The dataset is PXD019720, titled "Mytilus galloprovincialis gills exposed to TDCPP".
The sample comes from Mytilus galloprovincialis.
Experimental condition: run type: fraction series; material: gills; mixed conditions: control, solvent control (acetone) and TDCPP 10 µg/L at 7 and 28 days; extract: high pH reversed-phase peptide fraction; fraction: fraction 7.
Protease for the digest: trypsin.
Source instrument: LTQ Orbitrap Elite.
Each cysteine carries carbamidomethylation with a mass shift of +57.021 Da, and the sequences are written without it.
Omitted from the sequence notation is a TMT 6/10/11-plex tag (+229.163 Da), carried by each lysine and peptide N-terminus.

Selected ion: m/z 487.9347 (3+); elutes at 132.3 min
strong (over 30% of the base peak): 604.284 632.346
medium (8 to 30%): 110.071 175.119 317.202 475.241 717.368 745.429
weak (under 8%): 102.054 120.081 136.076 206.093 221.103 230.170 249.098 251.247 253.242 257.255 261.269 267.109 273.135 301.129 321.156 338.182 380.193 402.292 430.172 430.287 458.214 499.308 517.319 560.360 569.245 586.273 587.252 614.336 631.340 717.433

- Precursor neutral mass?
  Subtract 1.00728 from the m/z and multiply the result by 3: 1460.782 Da.

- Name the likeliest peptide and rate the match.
  SLSDLIEHYR
Match probability: 0.99

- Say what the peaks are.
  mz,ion
102.054,immonium E
110.071,immonium H
136.076,immonium Y
175.119,y1
230.170,tag ion
249.098,int(EH-H2O)
267.109,int(EH)
273.135,int(HY-CO)
301.129,int(HY)
317.202,b1
321.156,y2-NH3
338.182,y2
380.193,int(IEH)
402.292,a2
430.172,int(EHY)
430.287,b2
458.214,y3-NH3
475.241,y3
499.308,b3-H2O
517.319,b3
586.273,y4-H2O
587.252,y4-NH3
604.284,y4
614.336,b4-H2O
632.346,b4
717.368,y5
717.433,a5
745.429,b5

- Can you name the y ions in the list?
  y1, y2, y3, y4 and y5.